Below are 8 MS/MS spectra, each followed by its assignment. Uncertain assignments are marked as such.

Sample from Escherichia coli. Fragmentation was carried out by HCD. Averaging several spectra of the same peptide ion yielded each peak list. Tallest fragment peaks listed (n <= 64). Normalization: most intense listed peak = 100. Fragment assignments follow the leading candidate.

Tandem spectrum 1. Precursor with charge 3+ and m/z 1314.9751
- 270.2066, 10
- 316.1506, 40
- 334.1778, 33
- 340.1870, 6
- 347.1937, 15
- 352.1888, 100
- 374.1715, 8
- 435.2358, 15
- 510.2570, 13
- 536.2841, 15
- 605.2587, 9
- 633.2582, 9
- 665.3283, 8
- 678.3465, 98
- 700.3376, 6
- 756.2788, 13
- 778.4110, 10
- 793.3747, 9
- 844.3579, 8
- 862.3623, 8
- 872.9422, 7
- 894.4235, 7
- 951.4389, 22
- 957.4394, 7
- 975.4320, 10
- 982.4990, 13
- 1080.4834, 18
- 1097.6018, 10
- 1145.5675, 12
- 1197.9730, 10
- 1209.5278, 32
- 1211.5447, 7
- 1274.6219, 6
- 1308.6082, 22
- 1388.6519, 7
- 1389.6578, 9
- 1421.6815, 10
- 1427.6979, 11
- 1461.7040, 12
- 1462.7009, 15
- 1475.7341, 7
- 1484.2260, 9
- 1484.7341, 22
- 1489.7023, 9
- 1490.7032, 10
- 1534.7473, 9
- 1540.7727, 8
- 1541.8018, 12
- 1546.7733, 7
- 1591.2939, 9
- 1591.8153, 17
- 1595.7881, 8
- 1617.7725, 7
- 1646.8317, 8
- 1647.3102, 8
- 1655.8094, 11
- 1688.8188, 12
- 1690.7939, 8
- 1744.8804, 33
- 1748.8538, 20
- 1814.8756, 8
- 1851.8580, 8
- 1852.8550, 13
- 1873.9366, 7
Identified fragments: 334.1778 [internal VYA], 340.1870 [internal PIE], 435.2358 [y3], 536.2841 [y4], 665.3283 [y5], 700.3376 [b6], 778.4110 [y6], 982.4990 [y8], 1145.5675 [y9], 1274.6219 [y10], 1308.6082 [b12], 1388.6519 [y11], 1389.6578 [y11 isotope], 1461.7040 [b14-NH3], 1462.7009 [b14-NH3 isotope], 1489.7023 [y12], 1490.7032 [y12 isotope], 1591.8153 [b15], 1617.7725 [y13], 1688.8188 [y14], 1851.8580 [y15], 1852.8550 [y15 isotope]
Rank 1: VC[Carbamidomethyl]PIETPEGPN[Deamidated]IGLINSLSVYAQTNEYGFLETPYR, strong

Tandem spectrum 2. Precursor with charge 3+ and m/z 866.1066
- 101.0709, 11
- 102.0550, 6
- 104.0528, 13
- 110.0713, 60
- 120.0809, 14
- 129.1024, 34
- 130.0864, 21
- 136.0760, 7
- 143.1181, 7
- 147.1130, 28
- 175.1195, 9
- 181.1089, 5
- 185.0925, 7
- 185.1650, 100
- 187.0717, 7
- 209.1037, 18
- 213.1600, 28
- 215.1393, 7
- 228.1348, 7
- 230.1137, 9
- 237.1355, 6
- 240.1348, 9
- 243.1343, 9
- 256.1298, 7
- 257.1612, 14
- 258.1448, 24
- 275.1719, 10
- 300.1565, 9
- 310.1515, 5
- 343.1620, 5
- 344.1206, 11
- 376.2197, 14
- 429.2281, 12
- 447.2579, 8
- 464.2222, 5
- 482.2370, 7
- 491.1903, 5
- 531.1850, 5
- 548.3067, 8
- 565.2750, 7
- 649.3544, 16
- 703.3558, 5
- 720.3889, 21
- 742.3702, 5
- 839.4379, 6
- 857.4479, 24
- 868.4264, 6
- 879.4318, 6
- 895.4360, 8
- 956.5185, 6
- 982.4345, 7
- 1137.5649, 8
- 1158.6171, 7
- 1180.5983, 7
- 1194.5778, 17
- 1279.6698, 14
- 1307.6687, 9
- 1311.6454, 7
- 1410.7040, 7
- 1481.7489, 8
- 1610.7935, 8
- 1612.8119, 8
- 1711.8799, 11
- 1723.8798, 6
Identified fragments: 101.0709 [imm. Q], 104.0528 [imm. M], 110.0713 [imm. H], 120.0809 [imm. F], 129.1024 [y1-H2O], 130.0864 [y1-NH3], 147.1130 [y1], 181.1089 [internal HA-CO], 185.1650 [a2], 209.1037 [internal HA], 213.1600 [b2], 228.1348 [internal IN], 230.1137 [internal TQ], 237.1355 [internal VH], 257.1612 [y2-H2O], 258.1448 [y2-NH3], 275.1719 [y2], 310.1515 [internal HAT], 343.1620 [internal IND], 344.1206 [internal NDN], 376.2197 [y3], 429.2281 [y8++], 447.2579 [y4], 491.1903 [internal NDNF], 548.3067 [y5], 649.3544 [y6], 720.3889 [y7], 839.4379 [y8-H2O], 857.4479 [y8], 956.5185 [y9], 1137.5649 [b10], 1158.6171 [y11], 1194.5778 [b11], 1279.6698 [a12], 1307.6687 [b12], 1610.7935 [y15], 1723.8798 [y16]
Rank 1: VINDNFGIIEGLMTTVHATTATQK + a sodium ion in place of a proton (+21.982 Da) (site open), very strong

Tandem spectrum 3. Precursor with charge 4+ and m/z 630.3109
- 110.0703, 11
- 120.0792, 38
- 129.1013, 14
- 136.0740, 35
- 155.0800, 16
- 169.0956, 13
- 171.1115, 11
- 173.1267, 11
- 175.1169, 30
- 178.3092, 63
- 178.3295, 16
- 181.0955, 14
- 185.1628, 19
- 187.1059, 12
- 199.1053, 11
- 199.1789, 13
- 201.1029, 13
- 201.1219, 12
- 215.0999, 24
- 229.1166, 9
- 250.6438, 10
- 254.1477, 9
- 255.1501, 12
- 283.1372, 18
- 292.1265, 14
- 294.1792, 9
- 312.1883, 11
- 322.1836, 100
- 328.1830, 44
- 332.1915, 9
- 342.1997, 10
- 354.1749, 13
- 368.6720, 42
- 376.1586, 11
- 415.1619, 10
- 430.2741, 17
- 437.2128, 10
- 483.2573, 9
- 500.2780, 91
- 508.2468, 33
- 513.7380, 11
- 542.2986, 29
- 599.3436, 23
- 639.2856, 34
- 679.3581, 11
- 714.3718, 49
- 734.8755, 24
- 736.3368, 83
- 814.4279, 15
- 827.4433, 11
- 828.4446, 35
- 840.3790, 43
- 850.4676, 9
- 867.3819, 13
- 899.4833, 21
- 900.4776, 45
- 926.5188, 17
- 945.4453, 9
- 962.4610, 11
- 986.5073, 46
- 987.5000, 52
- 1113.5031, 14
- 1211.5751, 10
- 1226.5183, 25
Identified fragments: 120.0792 [imm. F], 175.1169 [y1], 187.1059 [a2], 215.0999 [b2], 322.1836 [y2], 328.1830 [b3], 342.1997 [internal DIL], 368.6720 [y6++], 415.1619 [internal PMAD], 437.2128 [y3], 508.2468 [y4], 639.2856 [y5], 736.3368 [y6], 840.3790 [y16++], 867.3819 [y7], 1226.5183 [y10]
Rank 1: VDILVNNAGGGGPKPFDMPMADFR, strong

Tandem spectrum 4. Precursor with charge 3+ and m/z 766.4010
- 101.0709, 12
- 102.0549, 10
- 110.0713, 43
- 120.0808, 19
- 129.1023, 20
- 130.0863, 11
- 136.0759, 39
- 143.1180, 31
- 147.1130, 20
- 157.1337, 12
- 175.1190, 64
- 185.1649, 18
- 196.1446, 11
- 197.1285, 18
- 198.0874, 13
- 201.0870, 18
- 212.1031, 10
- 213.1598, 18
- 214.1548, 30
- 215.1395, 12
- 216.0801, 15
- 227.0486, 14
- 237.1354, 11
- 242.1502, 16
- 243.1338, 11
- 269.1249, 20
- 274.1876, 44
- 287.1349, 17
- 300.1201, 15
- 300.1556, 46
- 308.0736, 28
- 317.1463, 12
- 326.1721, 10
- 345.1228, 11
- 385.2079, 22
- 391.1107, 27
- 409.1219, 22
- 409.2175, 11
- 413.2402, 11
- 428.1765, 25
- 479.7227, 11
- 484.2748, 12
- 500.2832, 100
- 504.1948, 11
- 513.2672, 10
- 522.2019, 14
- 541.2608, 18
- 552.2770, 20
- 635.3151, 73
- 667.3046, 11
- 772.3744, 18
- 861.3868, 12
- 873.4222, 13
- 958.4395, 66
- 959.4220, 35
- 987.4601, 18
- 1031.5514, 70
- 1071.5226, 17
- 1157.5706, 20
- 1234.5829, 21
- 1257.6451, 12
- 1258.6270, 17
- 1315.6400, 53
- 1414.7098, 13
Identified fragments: 102.0549 [imm. E], 110.0713 [imm. H], 136.0759 [imm. Y], 143.1180 [a2], 175.1190 [y1], 242.1502 [internal ALG], 287.1349 [internal GGTA], 300.1556 [b3], 385.2079 [internal AELA], 409.2175 [y3], 413.2402 [b4], 484.2748 [b5], 635.3151 [y5], 772.3744 [y6], 873.4222 [y7], 987.4601 [y8], 1157.5706 [y10], 1258.6270 [y11], 1315.6400 [y12], 1414.7098 [y13]
Rank 1: VAELALGGTAVGTGLNTHPEYAR, very strong

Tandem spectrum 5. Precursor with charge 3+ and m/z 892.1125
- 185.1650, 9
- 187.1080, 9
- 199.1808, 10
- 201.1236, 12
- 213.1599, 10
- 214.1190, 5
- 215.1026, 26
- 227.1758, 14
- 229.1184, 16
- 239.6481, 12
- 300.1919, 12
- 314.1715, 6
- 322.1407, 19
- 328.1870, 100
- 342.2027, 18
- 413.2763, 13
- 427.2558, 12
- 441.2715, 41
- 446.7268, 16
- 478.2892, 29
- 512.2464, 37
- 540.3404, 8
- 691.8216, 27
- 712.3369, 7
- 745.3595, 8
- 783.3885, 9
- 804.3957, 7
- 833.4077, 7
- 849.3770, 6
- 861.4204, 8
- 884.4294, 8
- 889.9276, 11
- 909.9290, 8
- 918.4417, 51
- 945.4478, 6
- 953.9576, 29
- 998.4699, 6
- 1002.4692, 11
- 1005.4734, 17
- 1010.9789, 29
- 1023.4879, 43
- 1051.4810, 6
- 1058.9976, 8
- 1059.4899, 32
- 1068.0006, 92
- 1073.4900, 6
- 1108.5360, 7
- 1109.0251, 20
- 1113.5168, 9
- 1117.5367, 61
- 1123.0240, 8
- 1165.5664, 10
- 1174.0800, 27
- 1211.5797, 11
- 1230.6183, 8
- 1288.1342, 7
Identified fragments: 185.1650 [internal LV-CO], 187.1080 [a2], 199.1808 [internal IL-CO], 201.1236 [internal DI-CO], 213.1599 [internal LV], 214.1190 [internal VN], 215.1026 [b2], 227.1758 [internal IL], 229.1184 [internal DI], 239.6481 [y3++], 300.1919 [a3], 328.1870 [b3], 342.2027 [internal DIL], 413.2763 [a4], 441.2715 [b4], 446.7268 [y7++], 478.2892 [y3], 512.2464 [y8++], 540.3404 [b5], 691.8216 [y11++], 804.3957 [y13++], 861.4204 [y15++], 889.9276 [y16++], 909.9290 [y17-NH3++], 918.4417 [y17++], 945.4478 [y18-NH3++], 953.9576 [y18++], 1002.4692 [y19-NH3++], 1005.4734 [y8-H2O], 1010.9789 [y19++], 1023.4879 [y8], 1058.9976 [y20-H2O++], 1059.4899 [y20-NH3++], 1068.0006 [y20++], 1108.5360 [y21-H2O++], 1109.0251 [y21-NH3++], 1117.5367 [y21++], 1165.5664 [y22-NH3++], 1174.0800 [y22++], 1230.6183 [y23++], 1288.1342 [y24++]
Rank 1: VDILVNNAGGGGPKPFDMPMADFRR, very strong

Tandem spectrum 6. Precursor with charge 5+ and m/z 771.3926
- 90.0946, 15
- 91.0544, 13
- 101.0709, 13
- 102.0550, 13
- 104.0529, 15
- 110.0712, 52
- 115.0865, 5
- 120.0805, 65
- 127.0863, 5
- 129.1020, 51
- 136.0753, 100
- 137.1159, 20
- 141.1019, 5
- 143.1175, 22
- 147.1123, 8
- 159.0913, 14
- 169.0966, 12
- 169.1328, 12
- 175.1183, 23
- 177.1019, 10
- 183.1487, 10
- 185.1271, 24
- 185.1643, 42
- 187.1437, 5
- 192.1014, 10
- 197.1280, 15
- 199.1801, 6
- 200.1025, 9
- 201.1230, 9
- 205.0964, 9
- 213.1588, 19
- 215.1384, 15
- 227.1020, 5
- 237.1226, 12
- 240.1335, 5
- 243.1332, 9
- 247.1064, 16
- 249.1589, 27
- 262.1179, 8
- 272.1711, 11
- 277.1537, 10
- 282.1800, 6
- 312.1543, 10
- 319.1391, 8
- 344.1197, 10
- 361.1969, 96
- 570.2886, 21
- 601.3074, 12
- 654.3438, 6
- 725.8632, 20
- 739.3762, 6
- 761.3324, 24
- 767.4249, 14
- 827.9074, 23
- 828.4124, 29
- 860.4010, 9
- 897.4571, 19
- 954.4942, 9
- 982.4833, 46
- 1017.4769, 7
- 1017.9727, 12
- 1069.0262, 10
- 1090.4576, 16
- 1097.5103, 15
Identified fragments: 101.0709 [imm. Q], 102.0550 [imm. E], 104.0529 [imm. M], 110.0712 [imm. H], 120.0805 [imm. F], 159.0913 [imm. W], 175.1183 [y1], 185.1643 [a2], 213.1588 [b2], 319.1391 [internal NFG], 344.1197 [internal NDN], 361.1969 [y2], 827.9074 [y14++], 828.4124 [y6], 954.4942 [b18-H2O++], 982.4833 [y8], 1097.5103 [y9]
Rank 1: VINDNFGIIEGLMTTVHATTATQKTVDGPSHKDWR, weak

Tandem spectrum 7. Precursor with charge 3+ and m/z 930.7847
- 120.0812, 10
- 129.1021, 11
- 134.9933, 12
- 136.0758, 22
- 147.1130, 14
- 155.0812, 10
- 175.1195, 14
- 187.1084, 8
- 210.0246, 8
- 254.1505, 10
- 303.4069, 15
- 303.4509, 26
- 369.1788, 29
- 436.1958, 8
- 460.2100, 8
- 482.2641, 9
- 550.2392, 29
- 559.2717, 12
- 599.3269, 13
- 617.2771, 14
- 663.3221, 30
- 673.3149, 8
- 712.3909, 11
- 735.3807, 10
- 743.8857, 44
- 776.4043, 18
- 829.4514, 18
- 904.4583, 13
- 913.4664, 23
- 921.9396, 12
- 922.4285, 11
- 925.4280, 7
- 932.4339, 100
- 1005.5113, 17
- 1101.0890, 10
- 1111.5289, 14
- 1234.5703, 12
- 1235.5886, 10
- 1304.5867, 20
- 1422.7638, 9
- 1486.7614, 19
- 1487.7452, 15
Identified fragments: 175.1195 [y1], 187.1084 [b2], 254.1505 [internal PGV], 369.1788 [internal PGVD], 436.1958 [y3], 460.2100 [b5], 482.2641 [internal PGVDL], 550.2392 [y4], 559.2717 [b6], 599.3269 [y5-CH4SO], 663.3221 [y5], 673.3149 [b7], 735.3807 [y13-NH3++], 743.8857 [y13++], 776.4043 [y6], 904.4583 [y7], 1005.5113 [y8], 1304.5867 [b13], 1422.7638 [y13-CH4SO], 1486.7614 [y13], 1487.7452 [y13 isotope]
Rank 1: VSTGDVNVEM[Oxidation]NAAPGVDLTQLLNNM[Oxidation]R, strong

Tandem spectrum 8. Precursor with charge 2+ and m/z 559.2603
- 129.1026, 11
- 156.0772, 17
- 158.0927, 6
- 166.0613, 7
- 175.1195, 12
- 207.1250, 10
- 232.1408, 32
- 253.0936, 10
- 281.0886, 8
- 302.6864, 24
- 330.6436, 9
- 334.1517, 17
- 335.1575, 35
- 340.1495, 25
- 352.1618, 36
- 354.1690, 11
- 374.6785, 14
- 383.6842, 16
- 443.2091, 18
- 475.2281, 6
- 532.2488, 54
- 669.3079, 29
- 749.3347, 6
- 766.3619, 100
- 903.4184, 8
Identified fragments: 158.0927 [y1-NH3], 175.1195 [y1], 232.1408 [y2], 253.0936 [internal DH], 334.1517 [b3-H2O], 335.1575 [y7++], 352.1618 [b3], 374.6785 [y8-H2O++], 383.6842 [y8++], 443.2091 [y9-H2O++], 475.2281 [y5], 532.2488 [y6], 669.3079 [y7], 749.3347 [y8-NH3], 766.3619 [y8], 903.4184 [y9]
Rank 1: VDHPHGGGEGR, very strong